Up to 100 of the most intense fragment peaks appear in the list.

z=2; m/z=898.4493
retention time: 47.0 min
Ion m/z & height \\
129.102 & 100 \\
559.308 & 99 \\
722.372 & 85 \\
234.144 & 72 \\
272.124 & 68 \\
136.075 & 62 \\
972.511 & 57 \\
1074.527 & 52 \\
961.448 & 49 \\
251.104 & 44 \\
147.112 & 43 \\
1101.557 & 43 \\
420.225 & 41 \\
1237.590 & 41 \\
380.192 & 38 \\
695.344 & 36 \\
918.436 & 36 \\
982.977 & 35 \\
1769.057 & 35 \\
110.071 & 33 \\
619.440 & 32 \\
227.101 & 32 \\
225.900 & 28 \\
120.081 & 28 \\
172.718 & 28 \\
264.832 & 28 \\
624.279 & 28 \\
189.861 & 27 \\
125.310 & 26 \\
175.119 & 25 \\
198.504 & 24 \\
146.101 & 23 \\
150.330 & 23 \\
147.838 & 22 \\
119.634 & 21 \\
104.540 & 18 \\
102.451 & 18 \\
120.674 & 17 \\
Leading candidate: GVDYFIEHIYPEVSK, high, 99%
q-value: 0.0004
Protein match: Dihydroorotate dehydrogenase (pyrD, A0A2G9IET6)
Protein positions: 77-91
Taxon: Prevotella intermedia
Precursor neutral mass: 1794.884 Da
Stretches of unproven order: G1-D3, Y4-I6, P11-V13
Peaks accounted for: imm(H) 110.07; imm(F) 120.08; a2+ 129.10; imm(Y) 136.08; y1+ 147.11; PE internal 227.10; y2+ 234.14; b3+ 272.12; IEH internal 380.19; y5+ 559.31; b6+ 695.34; y6+ 722.37; b8+ 961.45; y8+ 972.51; b9+ 1074.53; y9+ 1101.56; b10+ 1237.59

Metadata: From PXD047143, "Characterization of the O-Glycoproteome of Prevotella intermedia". The analysed material came from Prevotella intermedia ATCC 25611 = DSM 20706. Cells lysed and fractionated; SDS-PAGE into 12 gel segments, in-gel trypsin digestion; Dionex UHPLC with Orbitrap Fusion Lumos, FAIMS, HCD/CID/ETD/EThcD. Conditions of this sample: strain: ATCC 25611. Proteins were digested with trypsin. The instrument used was Orbitrap Fusion Lumos.